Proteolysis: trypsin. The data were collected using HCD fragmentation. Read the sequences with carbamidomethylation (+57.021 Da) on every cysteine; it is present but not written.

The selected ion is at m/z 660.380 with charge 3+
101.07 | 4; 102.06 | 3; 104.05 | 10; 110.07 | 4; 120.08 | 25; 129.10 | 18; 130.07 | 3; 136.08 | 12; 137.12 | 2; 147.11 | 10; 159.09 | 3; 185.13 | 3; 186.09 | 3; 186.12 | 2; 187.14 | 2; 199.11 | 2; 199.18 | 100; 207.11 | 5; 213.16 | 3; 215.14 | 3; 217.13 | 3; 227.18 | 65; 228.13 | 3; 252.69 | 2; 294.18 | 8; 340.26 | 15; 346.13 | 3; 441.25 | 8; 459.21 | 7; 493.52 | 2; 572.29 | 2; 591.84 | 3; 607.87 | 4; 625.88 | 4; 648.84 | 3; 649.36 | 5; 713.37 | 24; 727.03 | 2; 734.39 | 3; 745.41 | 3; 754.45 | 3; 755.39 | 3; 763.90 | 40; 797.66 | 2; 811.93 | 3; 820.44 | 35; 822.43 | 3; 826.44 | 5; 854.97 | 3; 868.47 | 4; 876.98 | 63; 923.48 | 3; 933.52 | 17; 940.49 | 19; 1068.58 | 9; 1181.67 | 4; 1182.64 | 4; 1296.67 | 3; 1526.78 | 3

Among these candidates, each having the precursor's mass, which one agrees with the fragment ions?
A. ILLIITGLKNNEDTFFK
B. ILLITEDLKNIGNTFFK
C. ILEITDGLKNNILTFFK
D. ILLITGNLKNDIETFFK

Answer: B
Matching b and y ions: 10 for A, 16 for B, 6 for C and 11 for D.

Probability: 99%
Assigned peaks:
  102.06 imm. E
  120.08 imm. F
  129.10 y1-H2O
  147.11 y1
  187.14 internal-IT-CO
  199.18 a2
  215.14 internal-IT
  227.18 b2
  228.13 internal-NI
  294.18 y2
  340.26 b3
  346.13 internal-TED
  441.25 y3
  459.21 internal-ITED
  648.84 y11²⁺
  713.37 y6
  755.39 y13-NH3²⁺
  763.90 y13²⁺
  811.93 y14-NH3²⁺
  820.44 y14²⁺
  826.44 y7
  868.47 y15-NH3²⁺
  876.98 y15²⁺
  933.52 y16²⁺
  940.49 y8
  1068.58 y9
  1181.67 y10
  1526.78 y13